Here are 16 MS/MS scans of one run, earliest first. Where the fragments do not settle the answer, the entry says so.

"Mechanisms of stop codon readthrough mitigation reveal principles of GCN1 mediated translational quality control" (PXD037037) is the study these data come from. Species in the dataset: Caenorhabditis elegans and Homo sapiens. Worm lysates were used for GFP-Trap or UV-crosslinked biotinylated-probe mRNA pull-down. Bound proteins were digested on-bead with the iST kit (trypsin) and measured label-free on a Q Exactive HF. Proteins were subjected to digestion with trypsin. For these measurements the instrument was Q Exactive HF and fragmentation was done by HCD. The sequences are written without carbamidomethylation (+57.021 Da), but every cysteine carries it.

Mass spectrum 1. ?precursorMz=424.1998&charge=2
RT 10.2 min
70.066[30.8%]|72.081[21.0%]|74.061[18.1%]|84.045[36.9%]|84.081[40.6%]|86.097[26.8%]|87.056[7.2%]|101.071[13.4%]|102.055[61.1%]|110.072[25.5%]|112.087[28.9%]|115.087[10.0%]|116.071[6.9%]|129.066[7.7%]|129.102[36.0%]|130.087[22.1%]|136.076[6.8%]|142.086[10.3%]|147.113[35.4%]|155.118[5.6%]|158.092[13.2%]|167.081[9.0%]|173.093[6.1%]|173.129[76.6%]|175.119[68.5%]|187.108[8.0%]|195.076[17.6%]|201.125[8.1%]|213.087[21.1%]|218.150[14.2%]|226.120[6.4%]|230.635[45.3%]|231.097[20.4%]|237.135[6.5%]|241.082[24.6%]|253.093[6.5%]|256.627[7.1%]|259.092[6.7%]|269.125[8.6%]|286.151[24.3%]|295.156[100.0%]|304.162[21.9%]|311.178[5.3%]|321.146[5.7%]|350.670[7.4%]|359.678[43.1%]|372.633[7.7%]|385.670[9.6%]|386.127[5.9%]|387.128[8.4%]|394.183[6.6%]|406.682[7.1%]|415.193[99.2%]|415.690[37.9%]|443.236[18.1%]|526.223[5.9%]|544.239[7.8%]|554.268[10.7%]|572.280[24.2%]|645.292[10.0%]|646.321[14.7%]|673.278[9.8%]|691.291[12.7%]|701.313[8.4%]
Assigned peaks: no ion series assigned
Peptide matches: unknown

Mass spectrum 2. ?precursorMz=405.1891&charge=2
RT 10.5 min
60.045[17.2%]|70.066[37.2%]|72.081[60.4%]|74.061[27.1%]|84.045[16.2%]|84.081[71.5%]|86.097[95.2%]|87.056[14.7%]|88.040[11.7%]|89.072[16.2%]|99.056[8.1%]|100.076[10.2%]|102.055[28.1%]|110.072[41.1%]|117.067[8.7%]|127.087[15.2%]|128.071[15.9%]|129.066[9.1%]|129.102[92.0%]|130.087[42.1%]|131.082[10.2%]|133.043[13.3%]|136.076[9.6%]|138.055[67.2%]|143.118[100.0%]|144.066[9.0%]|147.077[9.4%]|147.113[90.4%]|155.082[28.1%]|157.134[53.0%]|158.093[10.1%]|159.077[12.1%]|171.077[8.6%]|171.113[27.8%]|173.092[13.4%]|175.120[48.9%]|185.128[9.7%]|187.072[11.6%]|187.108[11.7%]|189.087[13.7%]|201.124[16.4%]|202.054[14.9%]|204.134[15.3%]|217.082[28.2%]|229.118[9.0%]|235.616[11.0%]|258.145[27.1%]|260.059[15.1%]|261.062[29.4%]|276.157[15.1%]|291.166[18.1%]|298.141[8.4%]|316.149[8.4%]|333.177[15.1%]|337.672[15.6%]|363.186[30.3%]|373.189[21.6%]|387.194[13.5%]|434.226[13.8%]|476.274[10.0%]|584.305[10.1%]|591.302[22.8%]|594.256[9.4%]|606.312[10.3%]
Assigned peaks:
147.113 → y1 +K
276.157 → y2 +E
363.186 → y3 +S
476.274 → y4 +I
591.302 → y5 +D
129.102 → y1-H2O
130.087 → y1-NH3
258.145 → y2-H2O
155.082 → b2-CH4SO
373.189 → precursor-CH4SO²⁺
60.045 → imm. S
84.045 → imm. E-H2O
84.081 → imm. K-NH3
86.097 → imm. L/I
88.040 → imm. D
102.055 → imm. E
Peptide matches:
  AM(ox)DISEK - high

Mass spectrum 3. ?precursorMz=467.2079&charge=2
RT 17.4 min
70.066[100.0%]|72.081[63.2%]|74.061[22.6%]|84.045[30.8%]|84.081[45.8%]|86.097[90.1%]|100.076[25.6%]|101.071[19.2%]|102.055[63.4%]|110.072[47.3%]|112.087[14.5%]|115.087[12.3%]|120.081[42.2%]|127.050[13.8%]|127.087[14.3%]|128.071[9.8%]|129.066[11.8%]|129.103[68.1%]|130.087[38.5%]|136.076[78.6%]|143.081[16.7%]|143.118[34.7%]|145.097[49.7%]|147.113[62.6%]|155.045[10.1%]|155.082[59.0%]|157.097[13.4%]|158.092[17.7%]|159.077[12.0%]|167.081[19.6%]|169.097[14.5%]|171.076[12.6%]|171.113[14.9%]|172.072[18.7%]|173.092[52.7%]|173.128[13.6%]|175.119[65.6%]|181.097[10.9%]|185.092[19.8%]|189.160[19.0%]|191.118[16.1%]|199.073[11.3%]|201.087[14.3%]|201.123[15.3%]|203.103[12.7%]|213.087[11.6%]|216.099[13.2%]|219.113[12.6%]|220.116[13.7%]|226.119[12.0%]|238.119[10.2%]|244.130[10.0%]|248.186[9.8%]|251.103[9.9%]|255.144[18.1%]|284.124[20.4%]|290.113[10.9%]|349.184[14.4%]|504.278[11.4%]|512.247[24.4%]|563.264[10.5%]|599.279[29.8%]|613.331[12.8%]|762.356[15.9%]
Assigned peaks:
175.119 → y1 +R
349.184 → y3 +SS
512.247 → y4 +Y
599.279 → y5 +S
172.072 → b2 +GN
158.092 → y1-NH3
155.045 → b2-NH3
112.087 → imm. R-NH3
136.076 → imm. Y
Peptide matches:
  GNYSYSSR - high

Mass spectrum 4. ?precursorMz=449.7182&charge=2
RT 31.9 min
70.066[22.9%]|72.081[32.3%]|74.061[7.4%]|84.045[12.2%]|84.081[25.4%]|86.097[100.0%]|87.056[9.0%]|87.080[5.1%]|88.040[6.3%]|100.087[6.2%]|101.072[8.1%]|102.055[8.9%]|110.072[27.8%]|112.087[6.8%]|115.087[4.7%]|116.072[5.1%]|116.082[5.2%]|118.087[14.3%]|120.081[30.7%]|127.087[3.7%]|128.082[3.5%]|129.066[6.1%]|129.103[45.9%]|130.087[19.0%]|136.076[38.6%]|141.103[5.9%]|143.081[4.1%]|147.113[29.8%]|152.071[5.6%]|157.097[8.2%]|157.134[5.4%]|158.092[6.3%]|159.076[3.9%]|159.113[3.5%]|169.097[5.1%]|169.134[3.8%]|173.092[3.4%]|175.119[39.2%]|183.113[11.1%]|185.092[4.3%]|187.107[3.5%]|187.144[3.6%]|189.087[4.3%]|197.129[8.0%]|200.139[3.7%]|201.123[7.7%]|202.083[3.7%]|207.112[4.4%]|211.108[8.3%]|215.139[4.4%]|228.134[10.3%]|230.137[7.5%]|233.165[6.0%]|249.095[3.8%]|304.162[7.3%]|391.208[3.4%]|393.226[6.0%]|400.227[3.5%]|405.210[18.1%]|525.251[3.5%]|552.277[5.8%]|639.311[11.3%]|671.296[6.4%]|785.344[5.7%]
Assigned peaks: no ion series assigned
Peptide matches: no peptide assigned

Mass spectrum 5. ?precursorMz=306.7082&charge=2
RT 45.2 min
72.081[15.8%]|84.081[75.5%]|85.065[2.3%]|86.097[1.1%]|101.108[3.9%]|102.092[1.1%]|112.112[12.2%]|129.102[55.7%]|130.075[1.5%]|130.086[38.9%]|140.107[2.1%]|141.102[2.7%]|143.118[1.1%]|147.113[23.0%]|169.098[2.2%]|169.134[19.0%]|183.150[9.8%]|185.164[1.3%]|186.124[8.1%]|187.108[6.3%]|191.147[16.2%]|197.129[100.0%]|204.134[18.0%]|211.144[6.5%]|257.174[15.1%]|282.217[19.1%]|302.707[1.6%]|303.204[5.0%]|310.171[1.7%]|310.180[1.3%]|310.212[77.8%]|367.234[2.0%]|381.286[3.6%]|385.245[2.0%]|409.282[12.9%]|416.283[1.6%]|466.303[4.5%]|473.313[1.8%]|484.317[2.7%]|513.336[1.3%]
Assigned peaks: no ion series assigned
Peptide matches: none found

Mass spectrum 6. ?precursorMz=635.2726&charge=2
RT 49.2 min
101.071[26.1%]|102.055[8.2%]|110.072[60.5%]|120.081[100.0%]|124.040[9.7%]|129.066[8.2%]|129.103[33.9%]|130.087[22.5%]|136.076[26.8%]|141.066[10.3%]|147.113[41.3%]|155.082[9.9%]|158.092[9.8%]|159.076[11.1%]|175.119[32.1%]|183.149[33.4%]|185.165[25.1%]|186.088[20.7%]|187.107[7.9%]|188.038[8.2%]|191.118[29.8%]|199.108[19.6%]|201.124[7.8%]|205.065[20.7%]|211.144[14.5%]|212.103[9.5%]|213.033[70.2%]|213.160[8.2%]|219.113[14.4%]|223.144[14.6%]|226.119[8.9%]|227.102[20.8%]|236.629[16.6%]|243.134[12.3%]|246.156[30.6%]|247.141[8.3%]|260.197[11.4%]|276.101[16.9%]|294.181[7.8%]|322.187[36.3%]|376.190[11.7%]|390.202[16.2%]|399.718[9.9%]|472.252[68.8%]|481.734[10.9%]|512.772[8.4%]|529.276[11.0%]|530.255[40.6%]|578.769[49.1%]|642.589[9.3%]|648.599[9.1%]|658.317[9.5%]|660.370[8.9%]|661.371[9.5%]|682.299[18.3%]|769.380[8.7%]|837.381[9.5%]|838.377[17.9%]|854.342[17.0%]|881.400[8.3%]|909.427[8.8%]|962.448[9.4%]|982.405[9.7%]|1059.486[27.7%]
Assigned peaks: no ion series assigned
Peptide matches: no confident match

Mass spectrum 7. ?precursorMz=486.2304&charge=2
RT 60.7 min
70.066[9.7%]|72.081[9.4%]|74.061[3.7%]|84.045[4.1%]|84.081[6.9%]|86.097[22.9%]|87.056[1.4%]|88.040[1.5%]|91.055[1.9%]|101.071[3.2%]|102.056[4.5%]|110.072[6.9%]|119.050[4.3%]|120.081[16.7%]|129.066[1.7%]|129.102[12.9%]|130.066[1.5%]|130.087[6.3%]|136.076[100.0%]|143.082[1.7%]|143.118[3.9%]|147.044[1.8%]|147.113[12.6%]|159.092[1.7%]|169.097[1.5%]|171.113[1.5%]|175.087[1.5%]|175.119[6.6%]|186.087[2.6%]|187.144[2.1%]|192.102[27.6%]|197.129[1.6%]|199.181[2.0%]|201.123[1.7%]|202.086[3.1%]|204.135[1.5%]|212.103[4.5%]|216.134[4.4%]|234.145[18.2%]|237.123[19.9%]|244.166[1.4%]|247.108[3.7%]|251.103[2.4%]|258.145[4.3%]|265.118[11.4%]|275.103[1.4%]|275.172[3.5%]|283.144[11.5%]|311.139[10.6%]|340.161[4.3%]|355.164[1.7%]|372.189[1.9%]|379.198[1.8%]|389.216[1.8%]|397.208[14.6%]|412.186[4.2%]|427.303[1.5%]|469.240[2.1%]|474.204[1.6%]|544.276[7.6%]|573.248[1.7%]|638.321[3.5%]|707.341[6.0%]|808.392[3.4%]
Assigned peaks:
147.113 → y1 +K
234.145 → y2 +S
397.208 → y3 +Y
544.276 → y4 +F
707.341 → y5 +Y
808.392 → y6 +T
265.118 → b2 +YT
129.102 → y1-H2O
130.087 → y1-NH3
216.134 → y2-H2O
379.198 → y3-H2O
247.108 → b2-H2O
237.123 → a2
251.103 → int YS
283.144 → int YF-CO
311.139 → int YF
412.186 → int TYF
474.204 → int YFY
74.061 → imm. T
84.081 → imm. K-NH3
120.081 → imm. F
136.076 → imm. Y
Peptide matches:
  YTYFYSK - high

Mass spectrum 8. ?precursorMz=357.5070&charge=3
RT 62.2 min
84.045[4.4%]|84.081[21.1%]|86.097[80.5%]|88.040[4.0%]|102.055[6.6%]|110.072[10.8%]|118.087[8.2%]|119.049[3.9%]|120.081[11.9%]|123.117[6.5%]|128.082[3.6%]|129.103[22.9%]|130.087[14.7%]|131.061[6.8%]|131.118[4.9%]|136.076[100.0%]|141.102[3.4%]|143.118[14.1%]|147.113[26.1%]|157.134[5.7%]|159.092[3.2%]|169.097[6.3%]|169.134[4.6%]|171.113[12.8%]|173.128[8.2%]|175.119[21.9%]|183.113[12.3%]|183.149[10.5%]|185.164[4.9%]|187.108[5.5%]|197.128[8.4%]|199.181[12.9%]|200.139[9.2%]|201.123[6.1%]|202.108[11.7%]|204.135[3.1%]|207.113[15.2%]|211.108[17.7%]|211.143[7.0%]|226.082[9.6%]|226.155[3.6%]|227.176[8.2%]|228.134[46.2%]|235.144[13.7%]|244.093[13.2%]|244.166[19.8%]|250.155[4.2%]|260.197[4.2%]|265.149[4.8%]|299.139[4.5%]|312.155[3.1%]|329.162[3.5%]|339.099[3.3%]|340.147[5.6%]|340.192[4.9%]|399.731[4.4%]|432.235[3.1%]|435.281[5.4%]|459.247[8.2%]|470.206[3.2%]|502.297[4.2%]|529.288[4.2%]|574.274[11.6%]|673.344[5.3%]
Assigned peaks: no ion series assigned
Peptide matches: unassigned

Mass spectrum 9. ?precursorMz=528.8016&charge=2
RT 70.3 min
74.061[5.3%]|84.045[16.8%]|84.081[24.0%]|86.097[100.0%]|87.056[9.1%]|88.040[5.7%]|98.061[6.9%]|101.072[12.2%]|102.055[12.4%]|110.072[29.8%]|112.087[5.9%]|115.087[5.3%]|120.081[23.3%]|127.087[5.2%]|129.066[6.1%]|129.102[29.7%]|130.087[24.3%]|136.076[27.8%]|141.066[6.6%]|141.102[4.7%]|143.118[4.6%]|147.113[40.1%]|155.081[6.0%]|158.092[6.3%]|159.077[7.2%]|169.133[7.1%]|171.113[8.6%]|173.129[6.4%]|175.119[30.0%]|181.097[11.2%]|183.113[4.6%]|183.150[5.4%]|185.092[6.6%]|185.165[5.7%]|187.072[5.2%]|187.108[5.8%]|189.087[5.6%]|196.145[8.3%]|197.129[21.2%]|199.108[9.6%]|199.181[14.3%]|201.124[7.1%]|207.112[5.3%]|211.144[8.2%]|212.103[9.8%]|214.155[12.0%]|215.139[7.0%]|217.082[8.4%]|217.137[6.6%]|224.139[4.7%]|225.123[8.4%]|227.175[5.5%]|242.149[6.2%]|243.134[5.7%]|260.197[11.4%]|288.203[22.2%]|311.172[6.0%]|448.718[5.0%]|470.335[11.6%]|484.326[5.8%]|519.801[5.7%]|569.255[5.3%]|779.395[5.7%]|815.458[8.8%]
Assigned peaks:
147.113 → y1 +K
260.197 → y2 +I
470.335 → y4 +PL
815.458 → y7 +SEE
242.149 → b2 +QL
129.102 → y1-H2O
130.087 → y1-NH3
224.139 → b2-H2O
225.123 → b2-NH3
311.172 → b3-H2O
569.255 → b5-H2O
779.395 → b7-H2O
101.072 → a1
214.155 → a2
519.801 → precursor-H2O²⁺
84.045 → imm. E-H2O
84.081 → imm. K-NH3
86.097 → imm. L/I
102.055 → imm. E
Peptide matches:
  QLSEEPLIK - moderate

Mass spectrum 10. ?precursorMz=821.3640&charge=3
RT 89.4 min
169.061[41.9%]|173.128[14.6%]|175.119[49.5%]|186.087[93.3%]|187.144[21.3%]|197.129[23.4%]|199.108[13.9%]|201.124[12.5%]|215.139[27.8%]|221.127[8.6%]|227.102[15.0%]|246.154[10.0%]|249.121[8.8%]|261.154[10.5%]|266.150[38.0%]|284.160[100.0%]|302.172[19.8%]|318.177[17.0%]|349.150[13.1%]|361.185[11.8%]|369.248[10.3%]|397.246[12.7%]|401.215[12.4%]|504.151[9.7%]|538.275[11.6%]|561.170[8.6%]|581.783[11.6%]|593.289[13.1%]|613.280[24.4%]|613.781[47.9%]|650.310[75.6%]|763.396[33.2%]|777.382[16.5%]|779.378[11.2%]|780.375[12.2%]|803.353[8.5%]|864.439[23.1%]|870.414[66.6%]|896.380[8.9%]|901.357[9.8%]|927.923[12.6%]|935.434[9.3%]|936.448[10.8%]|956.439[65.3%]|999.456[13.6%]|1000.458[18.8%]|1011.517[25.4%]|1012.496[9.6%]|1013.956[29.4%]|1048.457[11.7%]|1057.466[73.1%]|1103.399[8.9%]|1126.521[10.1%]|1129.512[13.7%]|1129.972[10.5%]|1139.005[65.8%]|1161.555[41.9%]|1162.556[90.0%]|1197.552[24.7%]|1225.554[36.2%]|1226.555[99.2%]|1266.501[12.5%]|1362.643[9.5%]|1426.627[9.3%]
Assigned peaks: no ion series assigned
Peptide matches: no confident match

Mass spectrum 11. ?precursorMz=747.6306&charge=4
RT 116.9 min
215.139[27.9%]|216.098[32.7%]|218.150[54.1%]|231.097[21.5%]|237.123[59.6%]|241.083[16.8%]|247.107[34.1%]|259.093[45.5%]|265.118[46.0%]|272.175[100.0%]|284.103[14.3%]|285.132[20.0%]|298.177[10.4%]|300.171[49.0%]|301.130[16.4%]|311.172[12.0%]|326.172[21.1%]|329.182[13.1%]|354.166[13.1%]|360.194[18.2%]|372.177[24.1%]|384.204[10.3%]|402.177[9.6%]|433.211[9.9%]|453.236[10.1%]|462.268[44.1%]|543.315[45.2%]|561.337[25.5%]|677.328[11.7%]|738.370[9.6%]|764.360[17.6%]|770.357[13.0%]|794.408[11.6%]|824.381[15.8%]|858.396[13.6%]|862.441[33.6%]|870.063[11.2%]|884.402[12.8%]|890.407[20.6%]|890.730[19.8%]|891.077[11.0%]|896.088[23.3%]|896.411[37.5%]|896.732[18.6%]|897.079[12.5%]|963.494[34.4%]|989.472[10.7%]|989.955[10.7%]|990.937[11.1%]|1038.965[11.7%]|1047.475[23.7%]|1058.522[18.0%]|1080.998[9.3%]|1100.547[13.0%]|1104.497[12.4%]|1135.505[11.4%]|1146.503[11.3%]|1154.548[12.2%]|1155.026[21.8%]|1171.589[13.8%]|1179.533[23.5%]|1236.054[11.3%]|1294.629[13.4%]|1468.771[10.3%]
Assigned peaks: no ion series assigned
Peptide matches: no peptide assigned

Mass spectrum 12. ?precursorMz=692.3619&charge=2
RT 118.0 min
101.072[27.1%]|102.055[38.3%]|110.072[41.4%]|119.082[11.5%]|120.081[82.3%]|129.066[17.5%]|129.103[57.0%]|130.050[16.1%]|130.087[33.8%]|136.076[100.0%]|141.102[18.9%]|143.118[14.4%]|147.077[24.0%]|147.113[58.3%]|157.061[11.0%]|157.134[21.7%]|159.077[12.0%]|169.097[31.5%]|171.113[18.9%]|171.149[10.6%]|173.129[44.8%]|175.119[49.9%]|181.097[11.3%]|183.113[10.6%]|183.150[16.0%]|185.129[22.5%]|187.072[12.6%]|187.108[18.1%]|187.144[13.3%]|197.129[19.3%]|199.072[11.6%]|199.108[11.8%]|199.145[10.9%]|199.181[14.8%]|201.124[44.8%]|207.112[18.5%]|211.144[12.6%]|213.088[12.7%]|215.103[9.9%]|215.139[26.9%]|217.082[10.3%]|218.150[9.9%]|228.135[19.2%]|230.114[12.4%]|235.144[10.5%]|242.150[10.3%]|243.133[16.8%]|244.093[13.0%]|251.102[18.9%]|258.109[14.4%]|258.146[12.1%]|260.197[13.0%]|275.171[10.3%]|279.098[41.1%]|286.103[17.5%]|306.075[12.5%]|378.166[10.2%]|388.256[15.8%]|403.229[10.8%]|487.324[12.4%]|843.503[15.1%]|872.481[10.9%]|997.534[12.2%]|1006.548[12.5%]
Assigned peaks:
147.113 → y1 +K
260.197 → y2 +L
388.256 → y4 +GA
487.324 → y5 +V
279.098 → b2 +YD
378.166 → b3 +V
129.103 → y1-H2O
130.087 → y1-NH3
251.102 → a2
228.135 → int VGA
242.150 → int GAL
258.109 → int GEA
102.055 → imm. E
136.076 → imm. Y
Peptide matches:
  YDVYGEAVVGALK - high

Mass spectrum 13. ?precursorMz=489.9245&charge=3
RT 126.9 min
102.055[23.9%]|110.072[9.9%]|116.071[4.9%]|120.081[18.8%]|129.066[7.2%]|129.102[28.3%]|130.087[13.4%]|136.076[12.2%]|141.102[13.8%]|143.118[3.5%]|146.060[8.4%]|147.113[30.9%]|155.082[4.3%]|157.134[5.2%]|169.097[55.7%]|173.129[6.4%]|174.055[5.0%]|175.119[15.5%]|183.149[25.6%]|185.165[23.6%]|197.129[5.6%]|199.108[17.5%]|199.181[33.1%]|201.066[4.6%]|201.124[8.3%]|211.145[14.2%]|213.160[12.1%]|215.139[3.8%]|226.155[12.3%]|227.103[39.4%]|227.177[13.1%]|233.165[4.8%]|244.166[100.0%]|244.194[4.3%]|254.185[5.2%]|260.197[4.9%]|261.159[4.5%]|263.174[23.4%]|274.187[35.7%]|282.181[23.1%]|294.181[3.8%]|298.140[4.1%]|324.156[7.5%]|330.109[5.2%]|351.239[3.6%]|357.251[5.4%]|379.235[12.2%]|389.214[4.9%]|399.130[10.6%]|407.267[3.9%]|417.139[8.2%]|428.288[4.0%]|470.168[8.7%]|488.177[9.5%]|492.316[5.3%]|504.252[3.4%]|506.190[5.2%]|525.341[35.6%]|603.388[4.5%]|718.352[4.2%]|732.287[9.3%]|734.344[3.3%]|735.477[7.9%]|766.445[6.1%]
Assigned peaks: no ion series assigned
Peptide matches: no peptide assigned

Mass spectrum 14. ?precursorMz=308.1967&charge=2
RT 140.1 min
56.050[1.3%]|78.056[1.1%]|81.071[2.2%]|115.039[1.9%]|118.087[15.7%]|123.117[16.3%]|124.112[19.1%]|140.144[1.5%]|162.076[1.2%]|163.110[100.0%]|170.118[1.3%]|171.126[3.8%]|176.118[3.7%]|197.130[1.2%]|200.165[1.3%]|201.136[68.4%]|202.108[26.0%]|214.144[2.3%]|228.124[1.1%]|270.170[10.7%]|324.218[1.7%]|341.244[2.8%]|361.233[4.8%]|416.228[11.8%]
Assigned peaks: no ion series assigned
Peptide matches: unassigned

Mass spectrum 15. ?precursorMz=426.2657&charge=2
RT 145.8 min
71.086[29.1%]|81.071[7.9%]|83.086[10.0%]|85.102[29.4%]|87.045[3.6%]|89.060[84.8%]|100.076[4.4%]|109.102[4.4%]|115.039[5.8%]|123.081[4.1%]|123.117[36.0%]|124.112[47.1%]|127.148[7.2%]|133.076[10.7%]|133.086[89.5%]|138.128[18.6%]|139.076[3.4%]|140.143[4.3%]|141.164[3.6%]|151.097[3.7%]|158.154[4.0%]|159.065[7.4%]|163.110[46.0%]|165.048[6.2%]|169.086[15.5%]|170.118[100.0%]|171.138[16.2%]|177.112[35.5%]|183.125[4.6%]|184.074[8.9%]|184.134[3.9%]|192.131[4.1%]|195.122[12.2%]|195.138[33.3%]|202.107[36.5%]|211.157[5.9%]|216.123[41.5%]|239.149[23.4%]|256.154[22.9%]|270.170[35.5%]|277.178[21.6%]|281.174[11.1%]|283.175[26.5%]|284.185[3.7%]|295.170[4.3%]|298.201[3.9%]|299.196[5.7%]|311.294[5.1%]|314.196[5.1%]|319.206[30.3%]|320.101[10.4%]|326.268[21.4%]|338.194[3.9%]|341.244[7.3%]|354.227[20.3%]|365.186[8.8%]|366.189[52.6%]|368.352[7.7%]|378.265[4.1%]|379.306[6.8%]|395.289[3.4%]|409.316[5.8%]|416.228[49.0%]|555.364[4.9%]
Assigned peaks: no ion series assigned
Peptide matches: unassigned

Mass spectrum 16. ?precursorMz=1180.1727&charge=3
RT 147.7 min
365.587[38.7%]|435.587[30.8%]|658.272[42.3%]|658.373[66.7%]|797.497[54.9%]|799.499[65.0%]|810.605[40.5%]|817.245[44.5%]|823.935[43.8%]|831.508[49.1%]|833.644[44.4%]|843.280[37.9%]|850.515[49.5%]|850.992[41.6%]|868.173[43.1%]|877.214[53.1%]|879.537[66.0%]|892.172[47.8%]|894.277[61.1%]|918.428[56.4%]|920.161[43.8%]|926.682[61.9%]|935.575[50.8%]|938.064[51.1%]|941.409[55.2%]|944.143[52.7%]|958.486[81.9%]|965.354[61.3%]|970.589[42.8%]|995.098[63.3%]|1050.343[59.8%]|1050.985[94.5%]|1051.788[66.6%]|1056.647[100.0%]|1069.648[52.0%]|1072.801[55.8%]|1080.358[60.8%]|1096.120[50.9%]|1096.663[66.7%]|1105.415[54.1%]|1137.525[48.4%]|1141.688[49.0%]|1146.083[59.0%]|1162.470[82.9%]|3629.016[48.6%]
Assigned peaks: no ion series assigned
Peptide matches: not identified